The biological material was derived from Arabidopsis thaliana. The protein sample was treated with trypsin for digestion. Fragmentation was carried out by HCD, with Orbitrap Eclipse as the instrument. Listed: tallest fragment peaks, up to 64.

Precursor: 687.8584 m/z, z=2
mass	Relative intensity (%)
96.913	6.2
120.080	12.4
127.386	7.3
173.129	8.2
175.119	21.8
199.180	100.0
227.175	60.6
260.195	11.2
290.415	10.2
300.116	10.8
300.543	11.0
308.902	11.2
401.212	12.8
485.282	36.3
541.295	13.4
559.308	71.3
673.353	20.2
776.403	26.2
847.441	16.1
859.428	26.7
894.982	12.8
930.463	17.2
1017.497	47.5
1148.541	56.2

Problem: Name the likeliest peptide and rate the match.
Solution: IIMSAWNPSDLK
Match probability: 99%
Not ruled out: none found

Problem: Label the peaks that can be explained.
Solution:
m/z 260.195: y(2)
m/z 559.308: y(5)
m/z 673.353: y(6)
m/z 859.428: y(7)
m/z 930.463: y(8)
m/z 1017.497: y(9)
m/z 1148.541: y(10)
m/z 227.175: b(2)
m/z 541.295: y(5)-H2O
m/z 199.180: a(2)
m/z 300.116: internal PSD

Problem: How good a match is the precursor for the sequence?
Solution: The m/z calculates to 687.8579, so the error is +0.7 ppm.

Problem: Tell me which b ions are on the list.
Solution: b2.

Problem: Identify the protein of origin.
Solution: Bifunctional dihydrofolate reductase-thymidylate synthase 1 (THY-1, Q05762), residues 383 to 394; it is shared, with other genes numbering 7.

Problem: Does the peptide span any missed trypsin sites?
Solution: Count: 0.